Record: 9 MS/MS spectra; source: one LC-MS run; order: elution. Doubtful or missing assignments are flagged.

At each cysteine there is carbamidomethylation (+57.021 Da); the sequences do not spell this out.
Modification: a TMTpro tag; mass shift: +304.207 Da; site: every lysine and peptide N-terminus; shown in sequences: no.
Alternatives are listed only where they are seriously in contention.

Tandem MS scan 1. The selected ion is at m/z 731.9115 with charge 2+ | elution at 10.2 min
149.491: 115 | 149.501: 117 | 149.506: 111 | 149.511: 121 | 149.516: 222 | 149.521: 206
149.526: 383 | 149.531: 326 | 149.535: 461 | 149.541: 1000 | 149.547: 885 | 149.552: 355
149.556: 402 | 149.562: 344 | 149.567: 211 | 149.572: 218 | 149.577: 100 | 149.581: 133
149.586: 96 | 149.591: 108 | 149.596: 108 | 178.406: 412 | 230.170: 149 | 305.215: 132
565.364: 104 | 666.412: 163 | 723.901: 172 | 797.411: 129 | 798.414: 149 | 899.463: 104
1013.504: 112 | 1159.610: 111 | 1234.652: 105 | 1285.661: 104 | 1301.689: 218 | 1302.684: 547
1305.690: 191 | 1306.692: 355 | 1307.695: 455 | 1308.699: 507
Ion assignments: no ion series assigned
Candidate sequences: unassigned

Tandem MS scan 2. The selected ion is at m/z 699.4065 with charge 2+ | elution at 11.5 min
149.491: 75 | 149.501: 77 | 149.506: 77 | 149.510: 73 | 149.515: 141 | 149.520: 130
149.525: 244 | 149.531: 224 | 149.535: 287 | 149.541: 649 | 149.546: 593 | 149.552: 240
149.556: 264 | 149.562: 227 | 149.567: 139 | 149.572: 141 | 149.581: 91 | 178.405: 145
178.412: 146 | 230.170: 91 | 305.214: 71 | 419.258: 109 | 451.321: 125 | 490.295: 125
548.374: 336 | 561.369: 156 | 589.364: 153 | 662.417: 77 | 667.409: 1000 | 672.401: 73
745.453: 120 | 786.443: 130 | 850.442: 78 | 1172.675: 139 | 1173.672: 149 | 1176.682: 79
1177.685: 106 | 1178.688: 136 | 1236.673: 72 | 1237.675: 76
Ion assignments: 451.321 = y1 +K; 548.374 = y2 +P; 662.417 = y3 +N; 419.258 = b1 +N; 490.295 = b2 +A; 589.364 = b3 +V; 850.442 = b5 +M(ox)N; 745.453 = y4-CH4SO; 672.401 = b4-CH4SO; 786.443 = b5-CH4SO; 561.369 = a3; 667.409 = parent-CH4SO²⁺; 305.214 = cleaved tag
Candidate sequences:
1. NAVM(ox)NPK | near certain, 99%

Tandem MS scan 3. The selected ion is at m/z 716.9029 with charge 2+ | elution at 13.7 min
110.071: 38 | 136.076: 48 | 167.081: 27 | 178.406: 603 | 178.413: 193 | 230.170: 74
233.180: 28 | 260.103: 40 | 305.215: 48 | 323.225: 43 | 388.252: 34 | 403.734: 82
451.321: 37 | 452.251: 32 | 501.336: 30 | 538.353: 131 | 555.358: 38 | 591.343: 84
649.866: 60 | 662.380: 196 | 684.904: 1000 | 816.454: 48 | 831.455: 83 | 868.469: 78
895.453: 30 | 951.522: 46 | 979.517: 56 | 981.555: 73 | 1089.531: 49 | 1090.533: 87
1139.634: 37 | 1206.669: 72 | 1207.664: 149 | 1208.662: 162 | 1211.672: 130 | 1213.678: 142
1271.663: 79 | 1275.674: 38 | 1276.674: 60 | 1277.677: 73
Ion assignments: 451.321 = y1 +K; 538.353 = y2 +S; 868.469 = y6; 981.555 = y7 +L; 452.251 = b1 +M(ox); 895.453 = b6; 501.336 = b2-CH4SO; 831.455 = b6-CH4SO; 684.904 = parent-CH4SO²⁺; 305.215 = cleaved tag
Candidate sequences:
1. M(ox)LGGTDSK | likely, 70%

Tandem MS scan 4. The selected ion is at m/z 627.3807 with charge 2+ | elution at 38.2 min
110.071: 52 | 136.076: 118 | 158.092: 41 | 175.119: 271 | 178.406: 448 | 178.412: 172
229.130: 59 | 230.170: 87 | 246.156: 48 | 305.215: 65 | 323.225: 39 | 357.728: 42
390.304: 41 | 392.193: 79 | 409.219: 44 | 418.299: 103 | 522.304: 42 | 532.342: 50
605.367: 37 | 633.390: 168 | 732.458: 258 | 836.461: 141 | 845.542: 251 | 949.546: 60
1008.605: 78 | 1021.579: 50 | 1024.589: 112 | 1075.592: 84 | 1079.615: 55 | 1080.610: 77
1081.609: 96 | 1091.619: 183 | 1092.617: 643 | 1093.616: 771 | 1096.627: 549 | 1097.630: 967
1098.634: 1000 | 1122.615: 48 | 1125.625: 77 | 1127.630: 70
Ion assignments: 175.119 = y1 +R; 246.156 = y2 +A; 409.219 = y3 +Y; 522.304 = y4 +L; 836.461 = y7 +NTV; 418.299 = b1 +L; 532.342 = b2 +N; 633.390 = b3 +T; 732.458 = b4 +V; 845.542 = b5 +L; 1008.605 = b6 +Y; 158.092 = y1-NH3; 229.130 = y2-NH3; 392.193 = y3-NH3; 390.304 = a1; 136.076 = imm. Y; 305.215 = cleaved tag
Candidate sequences:
1. LNTVLYAR | near certain, 99%

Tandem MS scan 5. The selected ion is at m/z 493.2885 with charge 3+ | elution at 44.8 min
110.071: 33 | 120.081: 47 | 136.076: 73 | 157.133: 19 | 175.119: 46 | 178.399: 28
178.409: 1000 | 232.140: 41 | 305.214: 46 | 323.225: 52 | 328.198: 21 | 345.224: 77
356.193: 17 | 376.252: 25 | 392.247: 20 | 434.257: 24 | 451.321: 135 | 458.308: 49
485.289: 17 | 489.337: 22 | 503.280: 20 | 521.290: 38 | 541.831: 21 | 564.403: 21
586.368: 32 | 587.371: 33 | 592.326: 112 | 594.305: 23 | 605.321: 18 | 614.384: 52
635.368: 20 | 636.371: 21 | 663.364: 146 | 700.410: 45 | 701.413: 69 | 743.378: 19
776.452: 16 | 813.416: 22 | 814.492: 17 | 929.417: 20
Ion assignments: 175.119 = y1 +R; 232.140 = y2 +G; 345.224 = y3 +L; 458.308 = y4 +I; 586.368 = y5 +Q; 700.410 = y6 +N; 434.257 = b1 +E; 521.290 = b2 +S; 592.326 = b3 +A; 663.364 = b4 +A; 776.452 = b5 +I; 328.198 = y3-NH3; 503.280 = b2-H2O; 635.368 = a4; 356.193 = internal INQ; 305.214 = cleaved tag; 587.371 = y5+i; 636.371 = a4+i; 701.413 = y6+i
Candidate sequences:
1. ESAAINQILGR as its M+2 isotope | near certain, 99%

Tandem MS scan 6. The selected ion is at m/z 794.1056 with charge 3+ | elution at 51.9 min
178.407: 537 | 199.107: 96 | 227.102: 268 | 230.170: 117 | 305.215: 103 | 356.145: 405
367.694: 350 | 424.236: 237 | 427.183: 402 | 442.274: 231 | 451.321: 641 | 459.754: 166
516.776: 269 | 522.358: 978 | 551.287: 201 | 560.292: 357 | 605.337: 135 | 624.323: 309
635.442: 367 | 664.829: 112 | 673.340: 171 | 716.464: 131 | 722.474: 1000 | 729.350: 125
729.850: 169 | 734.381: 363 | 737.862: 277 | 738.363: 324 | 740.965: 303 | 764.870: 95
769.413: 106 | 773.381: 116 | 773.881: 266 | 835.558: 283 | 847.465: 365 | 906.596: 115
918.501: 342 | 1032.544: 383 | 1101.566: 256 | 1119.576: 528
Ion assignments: 451.321 = y1 +K; 522.358 = y2 +A; 635.442 = y3 +L; 722.474 = y4 +S; 835.558 = y5 +I; 906.596 = y6 +A; 442.274 = b1 +H; 605.337 = b2 +Y; 734.381 = b3 +E; 367.694 = b3²⁺; 847.465 = b4 +I; 424.236 = b4²⁺; 918.501 = b5 +A; 459.754 = b5²⁺; 1032.544 = b6 +N; 516.776 = b6²⁺; 1119.576 = b7 +S; 560.292 = b7²⁺; 673.340 = b9²⁺ +PE; 737.862 = b10²⁺ +E; 773.381 = b11²⁺ +A; 1101.566 = b7-H2O; 551.287 = b7-H2O²⁺; 664.829 = b9-NH3²⁺; 729.350 = b10-NH3²⁺; 764.870 = b11-NH3²⁺; 199.107 = internal PE-CO; 227.102 = internal PE; 356.145 = internal PEE; 427.183 = internal PEEA; 305.215 = cleaved tag; 729.850 = b10-NH3²⁺+i; 738.363 = b10²⁺+i
Candidate sequences:
1. HYEIANSPEEAISLAK | near certain, 99%

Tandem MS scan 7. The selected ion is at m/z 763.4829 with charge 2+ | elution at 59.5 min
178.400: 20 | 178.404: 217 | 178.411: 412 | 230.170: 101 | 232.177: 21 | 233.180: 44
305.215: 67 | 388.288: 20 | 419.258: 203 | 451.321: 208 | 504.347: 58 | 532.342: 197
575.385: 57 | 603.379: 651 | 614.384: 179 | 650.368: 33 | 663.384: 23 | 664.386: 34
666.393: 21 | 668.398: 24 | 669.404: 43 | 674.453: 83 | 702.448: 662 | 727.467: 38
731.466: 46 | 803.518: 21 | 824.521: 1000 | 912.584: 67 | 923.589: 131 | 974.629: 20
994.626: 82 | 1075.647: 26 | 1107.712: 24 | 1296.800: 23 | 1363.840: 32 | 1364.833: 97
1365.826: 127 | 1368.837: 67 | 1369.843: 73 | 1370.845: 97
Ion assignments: 451.321 = y1 +K; 614.384 = y2 +Y; 727.467 = y3 +L; 824.521 = y4 +P; 923.589 = y5 +V; 994.626 = y6 +A; 1107.712 = y7 +L; 419.258 = b1 +N; 532.342 = b2 +L; 603.379 = b3 +A; 702.448 = b4 +V; 912.584 = b6 +PL; 1075.647 = b7 +Y; 504.347 = a2; 575.385 = a3; 674.453 = a4; 305.215 = cleaved tag
Candidate sequences:
1. NLAVPLYK | near certain, 99%

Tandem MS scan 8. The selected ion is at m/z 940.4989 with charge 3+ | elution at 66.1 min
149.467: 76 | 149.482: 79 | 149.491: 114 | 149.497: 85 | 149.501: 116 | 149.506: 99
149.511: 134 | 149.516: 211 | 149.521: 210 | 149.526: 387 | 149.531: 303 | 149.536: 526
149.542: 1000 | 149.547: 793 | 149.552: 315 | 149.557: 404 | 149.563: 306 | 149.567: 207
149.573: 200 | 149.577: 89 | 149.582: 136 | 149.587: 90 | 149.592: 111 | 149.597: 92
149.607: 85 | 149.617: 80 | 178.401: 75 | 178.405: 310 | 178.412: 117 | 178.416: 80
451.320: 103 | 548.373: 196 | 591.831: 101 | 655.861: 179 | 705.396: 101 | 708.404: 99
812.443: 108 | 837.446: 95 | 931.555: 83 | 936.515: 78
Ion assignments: 451.320 = y1 +K; 548.373 = y2 +P; 708.404 = y3 +C; 837.446 = y4 +E; 936.515 = y5 +V; 931.555 = b6; 591.831 = b8²⁺ +HN; 655.861 = b9²⁺ +Q; 705.396 = b10²⁺ +V; 812.443 = b12²⁺ +VD
Candidate sequences:
1. NVQALTHNQVVDM(ox)LVECPK | very likely, 90%

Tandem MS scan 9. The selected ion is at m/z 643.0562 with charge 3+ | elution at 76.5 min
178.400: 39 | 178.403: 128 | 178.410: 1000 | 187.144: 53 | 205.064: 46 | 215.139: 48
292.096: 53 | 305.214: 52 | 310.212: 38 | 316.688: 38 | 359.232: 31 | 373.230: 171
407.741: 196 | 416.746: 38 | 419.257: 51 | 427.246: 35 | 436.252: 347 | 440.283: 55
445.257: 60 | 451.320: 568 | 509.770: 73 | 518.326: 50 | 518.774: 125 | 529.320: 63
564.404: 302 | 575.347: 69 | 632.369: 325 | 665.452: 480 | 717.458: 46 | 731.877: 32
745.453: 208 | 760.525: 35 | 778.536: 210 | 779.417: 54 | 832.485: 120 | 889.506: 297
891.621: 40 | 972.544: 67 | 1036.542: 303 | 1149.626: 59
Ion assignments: 451.320 = y1 +K; 564.404 = y2 +L; 665.452 = y3 +T; 778.536 = y4 +L; 891.621 = y5 +I; 419.257 = b1 +N; 518.326 = b2 +V; 575.347 = b3 +G; 632.369 = b4 +G; 745.453 = b5 +L; 832.485 = b6 +S; 889.506 = b7 +G; 1036.542 = b8 +M(ox); 1149.626 = b9 +I; 760.525 = y4-H2O; 972.544 = b8-CH4SO; 717.458 = a5; 187.144 = internal LT-CO; 205.064 = internal GM(ox); 215.139 = internal LT; 292.096 = internal SGM(ox); 305.214 = cleaved tag
Candidate sequences:
1. NVGGLSGM(ox)ILTLK | near certain, 99%

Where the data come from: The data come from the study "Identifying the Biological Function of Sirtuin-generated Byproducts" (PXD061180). Sample: Homo sapiens. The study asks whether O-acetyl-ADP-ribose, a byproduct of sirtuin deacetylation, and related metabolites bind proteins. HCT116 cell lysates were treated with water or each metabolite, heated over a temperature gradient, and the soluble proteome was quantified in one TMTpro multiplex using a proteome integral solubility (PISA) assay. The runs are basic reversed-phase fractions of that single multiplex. Experimental condition: strain: HCT116; material: cell lysate; extract: soluble fraction after 48-58 °C heat gradient; multiplexed treatments: water control, O-acetyl-ADP-ribose, ADP-ribose, nicotinamide, NAD, AMP (1 mM each). Protein cleavage by trypsin. MS instrument: Orbitrap Fusion Lumos | fragmentation: HCD.